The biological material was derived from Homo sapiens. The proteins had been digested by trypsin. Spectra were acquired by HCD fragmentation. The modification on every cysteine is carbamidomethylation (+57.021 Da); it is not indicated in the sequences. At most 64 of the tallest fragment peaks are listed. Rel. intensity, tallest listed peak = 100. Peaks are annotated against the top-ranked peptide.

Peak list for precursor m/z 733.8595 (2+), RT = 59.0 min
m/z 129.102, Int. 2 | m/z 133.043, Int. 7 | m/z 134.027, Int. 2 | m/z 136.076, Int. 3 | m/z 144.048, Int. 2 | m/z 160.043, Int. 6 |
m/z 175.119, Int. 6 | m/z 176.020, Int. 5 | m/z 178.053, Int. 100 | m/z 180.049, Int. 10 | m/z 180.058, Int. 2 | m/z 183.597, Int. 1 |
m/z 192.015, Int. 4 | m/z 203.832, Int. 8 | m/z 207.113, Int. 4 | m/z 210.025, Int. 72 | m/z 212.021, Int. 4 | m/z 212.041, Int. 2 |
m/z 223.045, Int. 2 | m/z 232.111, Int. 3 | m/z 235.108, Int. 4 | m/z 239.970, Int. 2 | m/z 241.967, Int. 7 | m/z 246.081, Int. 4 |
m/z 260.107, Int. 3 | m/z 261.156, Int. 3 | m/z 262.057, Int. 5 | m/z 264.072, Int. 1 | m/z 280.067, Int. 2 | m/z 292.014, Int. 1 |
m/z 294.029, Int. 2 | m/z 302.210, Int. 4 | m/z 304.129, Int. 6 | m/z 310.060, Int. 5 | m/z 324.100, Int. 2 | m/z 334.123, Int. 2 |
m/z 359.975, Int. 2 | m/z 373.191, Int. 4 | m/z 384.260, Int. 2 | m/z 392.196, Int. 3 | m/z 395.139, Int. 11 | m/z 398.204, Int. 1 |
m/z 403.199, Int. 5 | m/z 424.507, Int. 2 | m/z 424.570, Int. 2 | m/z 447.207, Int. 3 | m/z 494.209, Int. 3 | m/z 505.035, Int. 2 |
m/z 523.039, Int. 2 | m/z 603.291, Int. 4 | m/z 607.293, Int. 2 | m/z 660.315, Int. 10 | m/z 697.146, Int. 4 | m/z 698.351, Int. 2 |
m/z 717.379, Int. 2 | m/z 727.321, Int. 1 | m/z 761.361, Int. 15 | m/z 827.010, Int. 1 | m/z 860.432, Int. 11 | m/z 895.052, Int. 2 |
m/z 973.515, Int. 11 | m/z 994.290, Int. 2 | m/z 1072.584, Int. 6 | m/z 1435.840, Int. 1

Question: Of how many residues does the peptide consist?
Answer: The peptide is 14 residues long.

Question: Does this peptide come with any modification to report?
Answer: None.

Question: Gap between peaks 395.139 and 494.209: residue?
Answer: The step is 99.070; valine (V) has residue mass 99.068 and matches it.

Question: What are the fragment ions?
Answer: 129.102 y1-H2O | 133.043 imm(C(cam)) | 136.076 imm(Y) | 207.113 a2 | 235.108 b2 | 261.156 y3 | 373.191 int CVL | 392.196 y4 | 395.139 b3 | 494.209 b4 | 603.291 y6 | 607.293 b5 | 660.315 y7 | 761.361 y8 | 860.432 y9 | 973.515 y10 | 1072.584 y11

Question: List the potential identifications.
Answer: AYCVLVTGPNMGGK - 0.99

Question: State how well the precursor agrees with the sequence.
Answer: m/z calculated: 733.8602. Resulting error: -0.9 ppm.

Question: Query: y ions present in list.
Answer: y3, y4, y6, y7, y8, y9, y10 and y11.

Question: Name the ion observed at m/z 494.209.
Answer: It is b4 at m/z 494.209: the first 4 residues (AYCV), charge 1+.

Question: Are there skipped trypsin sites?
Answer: Count: 0.